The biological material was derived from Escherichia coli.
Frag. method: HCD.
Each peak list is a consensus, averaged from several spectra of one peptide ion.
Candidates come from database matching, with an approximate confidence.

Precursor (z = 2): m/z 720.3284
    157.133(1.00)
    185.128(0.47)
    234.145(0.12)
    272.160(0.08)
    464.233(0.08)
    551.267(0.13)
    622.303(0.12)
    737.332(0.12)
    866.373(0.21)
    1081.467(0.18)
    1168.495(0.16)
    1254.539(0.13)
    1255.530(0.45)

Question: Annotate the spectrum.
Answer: 157.133 (a2+); 185.128 (b2+); 234.145 (y2+); 272.160 (b3+); 464.233 (y4+); 551.267 (y5+); 622.303 (y6+); 737.332 (y7+); 866.373 (y8+); 1081.467 (y10+); 1168.495 (y11+); 1255.530 (y12+)

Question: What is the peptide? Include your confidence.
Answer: AISSSQEN(deam)ASTESK [almost certain]

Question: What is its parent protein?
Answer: Multidrug resistance protein MdtE (mdtE, P37636), residues 371 to 384.

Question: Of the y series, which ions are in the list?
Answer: y2, y4, y5, y6, y7, y8, y10, y11 and y12.

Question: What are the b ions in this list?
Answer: b2 and b3.